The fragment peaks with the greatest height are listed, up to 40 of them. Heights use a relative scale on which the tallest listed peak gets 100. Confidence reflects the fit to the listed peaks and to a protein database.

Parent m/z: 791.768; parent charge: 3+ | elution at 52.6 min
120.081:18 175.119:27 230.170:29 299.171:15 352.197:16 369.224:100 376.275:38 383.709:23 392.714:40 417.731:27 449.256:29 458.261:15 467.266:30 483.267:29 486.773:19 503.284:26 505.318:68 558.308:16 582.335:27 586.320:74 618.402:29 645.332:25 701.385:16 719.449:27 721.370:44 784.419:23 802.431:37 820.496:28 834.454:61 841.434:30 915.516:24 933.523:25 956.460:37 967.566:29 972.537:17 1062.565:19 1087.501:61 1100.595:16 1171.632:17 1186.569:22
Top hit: [TMT6plex]-AGAEYIVESTGVFTTIEK[TMT6plex] (near certain)
Matched intensity: 36%
Bonds covered: 11 of 17
Protein match: Glyceraldehyde-3-phosphate dehydrogenase (D7RF64)
Precursor neutral mass: 2372.282 Da
Residues the ladder does not order: A1-E4, S9-V12
Annotation:
505.318: y2
834.454: b6
721.370: b5
376.275: y1
230.170: whole tag
618.402: y3
967.566: y6
820.496: y5
719.449: y4
933.523: b7
915.516: b7-H2O
1062.565: b8
120.081: F immonium
558.308: b4

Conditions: The sample was obtained from Eriocheir sinensis. Sample details: material: androgenic gland. The proteins underwent trypsin digestion. Mass spectrometer Q Exactive HF, fragmentation HCD.